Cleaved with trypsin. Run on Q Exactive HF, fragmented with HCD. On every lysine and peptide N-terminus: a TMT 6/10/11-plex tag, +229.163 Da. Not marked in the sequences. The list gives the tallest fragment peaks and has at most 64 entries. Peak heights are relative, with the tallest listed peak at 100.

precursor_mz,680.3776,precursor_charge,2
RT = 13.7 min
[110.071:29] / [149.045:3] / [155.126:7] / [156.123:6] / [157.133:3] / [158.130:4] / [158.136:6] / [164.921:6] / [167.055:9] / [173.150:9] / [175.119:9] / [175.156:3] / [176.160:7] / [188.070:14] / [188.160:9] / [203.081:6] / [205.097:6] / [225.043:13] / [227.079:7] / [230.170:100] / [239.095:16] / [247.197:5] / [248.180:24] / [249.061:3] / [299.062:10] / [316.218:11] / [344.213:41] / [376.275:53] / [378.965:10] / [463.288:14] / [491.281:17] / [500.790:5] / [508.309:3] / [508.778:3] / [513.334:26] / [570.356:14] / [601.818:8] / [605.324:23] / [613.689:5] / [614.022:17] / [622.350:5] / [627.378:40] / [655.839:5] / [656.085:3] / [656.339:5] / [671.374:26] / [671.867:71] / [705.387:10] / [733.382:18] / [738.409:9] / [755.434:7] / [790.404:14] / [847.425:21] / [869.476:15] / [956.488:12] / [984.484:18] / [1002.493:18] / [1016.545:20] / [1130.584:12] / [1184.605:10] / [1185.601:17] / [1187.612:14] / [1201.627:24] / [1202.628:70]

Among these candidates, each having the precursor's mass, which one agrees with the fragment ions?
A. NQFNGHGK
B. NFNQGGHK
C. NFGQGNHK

B (NFNQGGHK). b and y ion matches: 9 for A, 15 for B and 11 for C.

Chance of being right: 99%
Interpreted peaks: y1 +K at 376.275; y2 +H at 513.334; y3 +G at 570.356; y4 +G at 627.378; y5 +Q at 755.434; y6 +N at 869.476; y7 +F at 1016.545; y7++ at 508.778; b1 +N at 344.213; b2 +F at 491.281; b3 +N at 605.324; b4 +Q at 733.382; b5 +G at 790.404; b6 +G at 847.425; b7 +H at 984.484; y5-NH3 at 738.409; a1 at 316.218; a2 at 463.288; a4 at 705.387; a7 at 956.488; precursor-H2O++ at 671.374; precursor-NH3++ at 671.867; imm. H at 110.071; whole tag at 230.170